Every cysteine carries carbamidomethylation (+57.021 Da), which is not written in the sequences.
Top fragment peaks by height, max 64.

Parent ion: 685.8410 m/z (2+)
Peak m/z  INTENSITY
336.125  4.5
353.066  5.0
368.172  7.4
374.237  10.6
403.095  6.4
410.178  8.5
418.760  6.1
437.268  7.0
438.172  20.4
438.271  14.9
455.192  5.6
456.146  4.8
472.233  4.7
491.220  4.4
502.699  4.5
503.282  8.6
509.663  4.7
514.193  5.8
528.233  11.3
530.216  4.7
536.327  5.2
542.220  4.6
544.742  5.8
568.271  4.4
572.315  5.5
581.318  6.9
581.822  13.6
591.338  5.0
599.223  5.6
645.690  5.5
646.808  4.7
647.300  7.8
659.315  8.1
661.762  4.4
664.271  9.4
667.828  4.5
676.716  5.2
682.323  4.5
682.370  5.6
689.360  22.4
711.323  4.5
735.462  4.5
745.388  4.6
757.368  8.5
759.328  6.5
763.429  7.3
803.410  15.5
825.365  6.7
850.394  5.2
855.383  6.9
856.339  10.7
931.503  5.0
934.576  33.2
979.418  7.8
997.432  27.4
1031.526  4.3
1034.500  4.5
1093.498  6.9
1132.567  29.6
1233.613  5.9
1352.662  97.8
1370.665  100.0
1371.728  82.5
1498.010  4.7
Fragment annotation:
ion	m/z
y3	374.237
b4	455.192
y4	503.282
b5	568.271
b6	682.323
y5	689.360
y6	803.410
b7-H2O	850.394
b8-H2O	979.418
b8	997.432
y8	1031.526
y9	1132.567
y10	1233.613
p	1370.665
ID: HTTDLNWENLK, probability 99%
Modifications: none | Molecular formula: C60H91N17O20 | Calculated mass: 1369.6626 Da | Precursor error: +3.5 ppm | Explained intensity: 32% | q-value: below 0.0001 | Precursor neutral mass: 1369.667 Da

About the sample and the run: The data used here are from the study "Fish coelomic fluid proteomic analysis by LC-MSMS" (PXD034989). The peptides come from proteins digested with trypsin. The spectra were recorded on timsTOF Pro.